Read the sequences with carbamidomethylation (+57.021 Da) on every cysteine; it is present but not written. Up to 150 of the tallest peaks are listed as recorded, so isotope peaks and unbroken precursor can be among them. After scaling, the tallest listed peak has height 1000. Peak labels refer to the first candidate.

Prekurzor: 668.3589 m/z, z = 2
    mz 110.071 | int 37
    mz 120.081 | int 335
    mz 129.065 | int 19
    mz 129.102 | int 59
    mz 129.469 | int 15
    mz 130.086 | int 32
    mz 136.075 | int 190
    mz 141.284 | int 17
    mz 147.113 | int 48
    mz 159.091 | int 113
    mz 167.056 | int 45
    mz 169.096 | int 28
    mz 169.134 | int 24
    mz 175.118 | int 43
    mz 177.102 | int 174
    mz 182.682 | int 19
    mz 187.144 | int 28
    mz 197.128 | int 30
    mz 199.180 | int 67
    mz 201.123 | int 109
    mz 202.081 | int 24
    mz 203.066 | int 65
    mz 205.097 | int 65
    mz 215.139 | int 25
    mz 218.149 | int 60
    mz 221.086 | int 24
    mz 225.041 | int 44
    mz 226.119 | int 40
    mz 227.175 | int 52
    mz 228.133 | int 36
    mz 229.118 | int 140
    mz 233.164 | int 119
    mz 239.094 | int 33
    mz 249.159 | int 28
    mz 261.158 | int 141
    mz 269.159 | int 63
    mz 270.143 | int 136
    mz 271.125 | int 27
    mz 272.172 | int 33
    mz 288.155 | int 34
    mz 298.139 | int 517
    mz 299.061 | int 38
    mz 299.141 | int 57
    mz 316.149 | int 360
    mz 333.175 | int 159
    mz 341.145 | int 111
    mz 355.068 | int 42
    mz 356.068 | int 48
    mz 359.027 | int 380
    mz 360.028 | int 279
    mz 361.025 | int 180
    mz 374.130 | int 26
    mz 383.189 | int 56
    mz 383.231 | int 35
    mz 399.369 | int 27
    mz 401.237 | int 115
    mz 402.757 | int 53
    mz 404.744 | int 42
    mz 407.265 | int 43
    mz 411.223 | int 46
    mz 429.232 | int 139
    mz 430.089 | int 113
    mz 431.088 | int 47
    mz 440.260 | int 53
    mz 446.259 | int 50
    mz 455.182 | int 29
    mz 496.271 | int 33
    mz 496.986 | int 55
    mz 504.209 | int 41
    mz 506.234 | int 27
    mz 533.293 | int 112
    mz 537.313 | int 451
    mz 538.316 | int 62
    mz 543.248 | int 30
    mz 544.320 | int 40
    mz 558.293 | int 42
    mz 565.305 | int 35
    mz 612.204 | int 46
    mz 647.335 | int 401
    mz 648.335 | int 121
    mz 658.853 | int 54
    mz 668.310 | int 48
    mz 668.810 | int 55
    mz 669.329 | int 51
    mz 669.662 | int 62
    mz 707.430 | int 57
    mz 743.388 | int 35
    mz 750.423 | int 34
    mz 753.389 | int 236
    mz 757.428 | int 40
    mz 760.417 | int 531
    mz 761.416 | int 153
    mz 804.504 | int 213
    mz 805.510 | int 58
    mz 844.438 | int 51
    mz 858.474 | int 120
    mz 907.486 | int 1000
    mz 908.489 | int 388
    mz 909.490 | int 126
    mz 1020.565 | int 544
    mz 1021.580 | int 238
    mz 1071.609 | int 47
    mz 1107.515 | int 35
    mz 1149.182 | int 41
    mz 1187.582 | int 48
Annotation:
120.081	imm(F)
129.102	y1-18
130.086	y1-17
147.113	y1
199.180	IL-28 internal
201.123	y2-17
202.081	NS internal
203.066	b2
218.149	y2
227.175	IL internal
228.133	LN internal
229.118	LD internal
233.164	LF-28 internal
261.158	LF internal
288.155	a3
298.139	b3-18
299.141	b3-18 iso1
316.149	b3
333.175	y3
401.237	a4
411.223	b4-18
429.232	b4
446.259	y4
533.293	y5
558.293	b5-18
647.335	y6
648.335	y6 iso1
743.388	y7-17
760.417	y7
761.416	y7 iso1
907.486	y8
908.489	y8 iso1
909.490	y8 iso2
1020.565	y9
Possible identities:
* N[Deamidated]SILFLNSLDAK, probability 0.99
Elemental formula: C60H98N14O20
Monoisotopic mass: 1334.7082 Da
Precursor mass error: -3.7 ppm
Backbone bonds with an ion: 10 of 11
From protein: DnaJ homolog subfamily C member 10 (DNAJC10, Q8IXB1)
Protein positions: 326-337
Neutral mass: 1334.703 Da
Order not fixed by the main ion series: N1-S2

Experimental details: Organism(s): Homo sapiens. Protease used: trypsin. Fragmentation by HCD.